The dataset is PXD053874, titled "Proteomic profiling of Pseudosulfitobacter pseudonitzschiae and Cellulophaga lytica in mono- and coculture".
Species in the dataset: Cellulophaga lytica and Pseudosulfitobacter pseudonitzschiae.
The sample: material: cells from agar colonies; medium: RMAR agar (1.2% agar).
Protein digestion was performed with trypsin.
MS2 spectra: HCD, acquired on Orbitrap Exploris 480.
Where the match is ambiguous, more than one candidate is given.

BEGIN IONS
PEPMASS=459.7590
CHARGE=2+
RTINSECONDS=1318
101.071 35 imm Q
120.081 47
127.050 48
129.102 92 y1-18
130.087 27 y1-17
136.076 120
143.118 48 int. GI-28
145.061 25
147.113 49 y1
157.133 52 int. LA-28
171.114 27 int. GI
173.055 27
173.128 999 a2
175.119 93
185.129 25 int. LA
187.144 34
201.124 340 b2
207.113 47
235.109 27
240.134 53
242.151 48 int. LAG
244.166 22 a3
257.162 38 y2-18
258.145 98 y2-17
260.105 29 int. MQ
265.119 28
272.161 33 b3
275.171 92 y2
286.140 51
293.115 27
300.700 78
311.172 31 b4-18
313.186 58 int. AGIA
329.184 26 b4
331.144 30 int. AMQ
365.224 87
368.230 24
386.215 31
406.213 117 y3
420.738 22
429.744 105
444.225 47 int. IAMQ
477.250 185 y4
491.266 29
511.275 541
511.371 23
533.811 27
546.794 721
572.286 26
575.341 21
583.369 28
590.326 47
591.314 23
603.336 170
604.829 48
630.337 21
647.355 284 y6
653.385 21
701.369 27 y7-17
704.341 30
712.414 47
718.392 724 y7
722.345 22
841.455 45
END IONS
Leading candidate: SLAGIAMQK (near certain, 99%)
Monoisotopic mass: 917.5004 Da | Backbone bonds with an ion: 7 of 8 | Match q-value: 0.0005 | Protein: DUF2892 domain-containing protein (Celly_0167, F0RGH7) | Residues: 127-135 | Observed mass: 917.503 Da | Order taken from the database: S1-L2